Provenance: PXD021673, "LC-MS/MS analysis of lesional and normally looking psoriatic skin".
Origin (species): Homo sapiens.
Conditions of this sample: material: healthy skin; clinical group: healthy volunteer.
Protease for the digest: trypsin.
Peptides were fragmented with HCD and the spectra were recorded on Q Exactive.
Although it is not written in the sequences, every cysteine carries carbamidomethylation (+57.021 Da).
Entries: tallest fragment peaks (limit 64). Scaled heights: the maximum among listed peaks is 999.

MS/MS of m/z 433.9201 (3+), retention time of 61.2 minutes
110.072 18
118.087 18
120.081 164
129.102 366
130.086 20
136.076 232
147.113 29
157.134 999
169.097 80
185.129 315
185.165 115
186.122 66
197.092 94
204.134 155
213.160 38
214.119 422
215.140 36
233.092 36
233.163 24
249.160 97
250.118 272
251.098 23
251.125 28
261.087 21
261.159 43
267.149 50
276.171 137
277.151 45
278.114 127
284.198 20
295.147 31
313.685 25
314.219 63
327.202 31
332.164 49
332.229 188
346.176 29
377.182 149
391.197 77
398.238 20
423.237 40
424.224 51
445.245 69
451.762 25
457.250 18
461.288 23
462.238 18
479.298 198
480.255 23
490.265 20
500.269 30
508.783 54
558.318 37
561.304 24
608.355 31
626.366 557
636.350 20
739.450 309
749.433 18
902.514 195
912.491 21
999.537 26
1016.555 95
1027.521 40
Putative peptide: ALVNYIFFKGK [near certain, 99%]
Modified residues: none; Calculated monoisotopic mass: 1298.7387 Da; Mass error: -0.2 ppm; Intensity explained: 88%; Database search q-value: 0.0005; Protein: Alpha-1-antitrypsin (SERPINA1, P01009); Position in protein: 207-217; Protein's organism: Homo sapiens; Neutral mass: 1298.738 Da; Termini: one end was not made by the enzyme
Labelled peaks:
110.072 18 ?
118.087 18 ?
120.081 164 F immonium
129.102 366 y1-H2O
130.086 20 y1-NH3
136.076 232 Y immonium
147.113 29 y1
157.134 999 a2
169.097 80 ?
185.129 315 b2
185.165 115 internal LV-CO
186.122 66 y2-H2O
197.092 94 ?
204.134 155 y2
213.160 38 internal LV
214.119 422 internal VN
215.140 36 ?
233.092 36 ?
233.163 24 internal IF-CO
249.160 97 ?
250.118 272 internal NY-CO
251.098 23 ?
251.125 28 ?
261.087 21 ?
261.159 43 internal IF
267.149 50 internal FF-CO
276.171 137 internal FK
277.151 45 ?
278.114 127 internal NY
284.198 20 b3
295.147 31 internal FF
313.685 25 y5++
314.219 63 y3-H2O
327.202 31 internal LVN
332.164 49 ?
332.229 188 y3
346.176 29 ?
377.182 149 internal VNY
391.197 77 internal NYI
398.238 20 b4
423.237 40 internal FFK
424.224 51 internal YIF
445.245 69 ?
451.762 25 y7++
457.250 18 ?
461.288 23 y4-H2O
462.238 18 ?
479.298 198 y4
480.255 23 ?
490.265 20 internal LVNY
500.269 30 y8-NH3++
508.783 54 y8++
558.318 37 y9++
561.304 24 b5
608.355 31 ?
626.366 557 y5
636.350 20 ?
739.450 309 y6
749.433 18 ?
902.514 195 y7
912.491 21 ?
999.537 26 y8-NH3
1016.555 95 y8
1027.521 40 ?